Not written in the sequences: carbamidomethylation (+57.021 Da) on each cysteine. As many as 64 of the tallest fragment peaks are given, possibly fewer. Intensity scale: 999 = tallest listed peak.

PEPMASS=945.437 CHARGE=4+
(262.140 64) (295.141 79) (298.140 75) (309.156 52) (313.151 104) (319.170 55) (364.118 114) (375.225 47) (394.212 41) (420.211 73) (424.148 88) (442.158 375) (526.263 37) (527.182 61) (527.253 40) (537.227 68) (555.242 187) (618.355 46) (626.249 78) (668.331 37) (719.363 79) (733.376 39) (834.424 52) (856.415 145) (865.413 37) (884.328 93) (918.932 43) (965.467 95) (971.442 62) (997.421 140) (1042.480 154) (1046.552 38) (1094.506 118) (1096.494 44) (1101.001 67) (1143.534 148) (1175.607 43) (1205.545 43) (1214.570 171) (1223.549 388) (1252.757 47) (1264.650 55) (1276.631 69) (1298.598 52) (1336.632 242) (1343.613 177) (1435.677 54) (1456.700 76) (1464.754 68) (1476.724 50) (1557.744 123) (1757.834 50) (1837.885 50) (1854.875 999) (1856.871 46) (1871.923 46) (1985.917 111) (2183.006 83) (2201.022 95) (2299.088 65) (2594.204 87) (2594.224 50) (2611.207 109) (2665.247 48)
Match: DTM[Oxidation]YVEELVAPNTVNTMPEATLEATADHGEITGDK (99%)
PTMs: oxidation on M3; Elemental formula: C159H252N40O62S2; Bonds covered: 21 of 34; Source protein: Transaldolase (tal2, A0ABY3ZE15); Residues: 278-312; Taxon: Streptomyces rimosus; Order taken from the database: D1-M3, A10-V14, N15-T16, E19-A20, G29-I31, T32-G33, D34-K35
Labelled peaks:
(262.140 64)[y2] (295.141 79)[internal PNT-H2O] (298.140 75)[internal PEA] (309.156 52)[?] (313.151 104)[internal PNT] (319.170 55)[?] (364.118 114)[b3] (375.225 47)[?] (394.212 41)[?] (420.211 73)[y4] (424.148 88)[?] (442.158 375)[?] (526.263 37)[internal PNTVN] (527.182 61)[b4] (527.253 40)[?] (537.227 68)[?] (555.242 187)[?] (618.355 46)[?] (626.249 78)[b5] (668.331 37)[?] (719.363 79)[y7] (733.376 39)[?] (834.424 52)[?] (856.415 145)[y8] (865.413 37)[?] (884.328 93)[b7] (918.932 43)[y18-H2O++] (965.467 95)[?] (971.442 62)[y9] (997.421 140)[b8] (1042.480 154)[y10] (1046.552 38)[?] (1094.506 118)[?] (1096.494 44)[b9] (1101.001 67)[y21++] (1143.534 148)[y11] (1175.607 43)[?] (1205.545 43)[?] (1214.570 171)[y12] (1223.549 388)[?] (1252.757 47)[?] (1264.650 55)[?] (1276.631 69)[?] (1298.598 52)[?] (1336.632 242)[?] (1343.613 177)[y13] (1435.677 54)[?] (1456.700 76)[y14] (1464.754 68)[?] (1476.724 50)[?] (1557.744 123)[y15] (1757.834 50)[y17] (1837.885 50)[?] (1854.875 999)[y18] (1856.871 46)[?] (1871.923 46)[?] (1985.917 111)[y19] (2183.006 83)[y21-H2O] (2201.022 95)[y21] (2299.088 65)[?] (2594.204 87)[y25-H2O] (2594.224 50)[?] (2611.207 109)[?] (2665.247 48)[y26-H2O]

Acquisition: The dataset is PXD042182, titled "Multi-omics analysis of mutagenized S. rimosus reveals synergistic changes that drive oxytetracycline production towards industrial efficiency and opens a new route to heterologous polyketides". Sample origin: Streptomyces rimosus subsp. rimosus. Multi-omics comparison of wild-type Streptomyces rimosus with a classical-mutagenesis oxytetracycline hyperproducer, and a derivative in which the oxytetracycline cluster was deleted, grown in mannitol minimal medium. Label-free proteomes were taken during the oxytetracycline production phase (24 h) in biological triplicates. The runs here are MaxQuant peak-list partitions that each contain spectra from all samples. Experimental condition: material: cells. Enzymatic digestion was performed using trypsin. Spectra were acquired on Q Exactive HF. Charge deconvolution was applied to those fragments whose charge was readable.